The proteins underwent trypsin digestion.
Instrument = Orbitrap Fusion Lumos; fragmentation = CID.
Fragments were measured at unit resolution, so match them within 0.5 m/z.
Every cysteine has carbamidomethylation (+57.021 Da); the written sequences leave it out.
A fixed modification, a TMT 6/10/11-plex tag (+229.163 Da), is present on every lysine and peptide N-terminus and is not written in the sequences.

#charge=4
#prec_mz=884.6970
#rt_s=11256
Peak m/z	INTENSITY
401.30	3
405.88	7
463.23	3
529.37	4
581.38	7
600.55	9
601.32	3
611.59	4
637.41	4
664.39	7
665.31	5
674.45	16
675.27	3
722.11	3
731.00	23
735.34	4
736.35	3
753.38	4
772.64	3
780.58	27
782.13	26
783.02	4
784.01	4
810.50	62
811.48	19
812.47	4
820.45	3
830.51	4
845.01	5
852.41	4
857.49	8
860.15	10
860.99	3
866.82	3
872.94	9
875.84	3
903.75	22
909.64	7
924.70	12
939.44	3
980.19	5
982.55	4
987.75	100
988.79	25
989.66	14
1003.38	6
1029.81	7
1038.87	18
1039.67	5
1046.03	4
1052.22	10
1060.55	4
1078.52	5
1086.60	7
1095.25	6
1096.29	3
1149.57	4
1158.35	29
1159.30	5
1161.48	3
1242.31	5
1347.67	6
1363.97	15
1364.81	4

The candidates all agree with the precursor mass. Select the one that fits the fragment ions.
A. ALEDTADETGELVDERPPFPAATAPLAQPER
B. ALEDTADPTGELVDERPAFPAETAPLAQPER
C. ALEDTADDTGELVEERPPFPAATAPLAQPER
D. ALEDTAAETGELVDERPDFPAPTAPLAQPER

Answer: C

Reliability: very high, 99%
Annotated peaks: 401.30 y3, 529.37 y4, 600.55 y5, 674.45 b11^2+, 780.58 b13^2+, 782.13 y15^2+, 810.50 y7, 811.48 y7 isotope, 830.51 b6, 860.15 y16^2+, 924.70 y17^2+, 982.55 y9, 987.75 b16^2+, 1038.87 y19^2+, 1060.55 b8, 1095.25 y20^2+, 1158.35 b19^2+, 1161.48 b9, 1242.31 b21^2+, 1347.67 b11, 1363.97 b24^2+